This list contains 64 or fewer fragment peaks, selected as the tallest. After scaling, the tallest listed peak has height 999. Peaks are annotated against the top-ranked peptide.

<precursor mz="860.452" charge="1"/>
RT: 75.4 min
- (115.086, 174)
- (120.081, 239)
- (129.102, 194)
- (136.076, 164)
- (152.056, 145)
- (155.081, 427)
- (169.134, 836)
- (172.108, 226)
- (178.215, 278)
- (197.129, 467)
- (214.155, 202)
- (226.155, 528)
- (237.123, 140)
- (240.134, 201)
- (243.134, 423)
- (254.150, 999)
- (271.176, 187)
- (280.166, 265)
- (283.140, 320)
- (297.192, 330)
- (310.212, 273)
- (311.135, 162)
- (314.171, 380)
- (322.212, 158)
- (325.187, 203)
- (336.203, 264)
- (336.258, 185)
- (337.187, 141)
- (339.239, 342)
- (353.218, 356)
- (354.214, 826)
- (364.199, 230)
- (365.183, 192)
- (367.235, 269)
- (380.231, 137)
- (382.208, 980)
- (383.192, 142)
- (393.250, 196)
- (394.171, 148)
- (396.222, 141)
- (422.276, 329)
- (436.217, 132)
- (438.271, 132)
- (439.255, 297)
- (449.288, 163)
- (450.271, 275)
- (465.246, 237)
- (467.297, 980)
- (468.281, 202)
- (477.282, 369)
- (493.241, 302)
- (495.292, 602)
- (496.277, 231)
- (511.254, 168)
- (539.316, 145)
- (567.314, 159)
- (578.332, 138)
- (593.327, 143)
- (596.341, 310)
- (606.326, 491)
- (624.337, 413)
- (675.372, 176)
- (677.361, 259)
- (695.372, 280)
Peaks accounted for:
237.123 → y2
675.372 → y6
283.140 → b4
382.208 → b5
495.292 → b6
624.337 → b7
695.372 → b8
364.199 → b5-18
477.282 → b6-18
606.326 → b7-18
677.361 → b8-18
354.214 → a5
467.297 → a6
596.341 → a7
254.150 → int. GPV
310.212 → int. PVL
314.171 → int. LEA
325.187 → int. AGPV
367.235 → int. GPVL
439.255 → int. PVLE
120.081 → imm. F
Putative peptide: GAGPVLEAF (strong, 90%)
Theoretical neutral mass: 859.4440 Da | Explained intensity: 47% | Bonds covered: 6 of 8 | Measured neutral mass: 859.445 Da | Order not shown by the fragments: G1-G3

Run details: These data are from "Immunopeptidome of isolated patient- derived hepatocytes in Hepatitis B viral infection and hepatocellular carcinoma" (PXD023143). Origin (species): Homo sapiens. Sample conditions: extract: HLA-I bound peptides (immunoprecipitation). The workflow contained no protease digestion step. For these measurements the instrument was Orbitrap Fusion Lumos and fragmentation was done by HCD.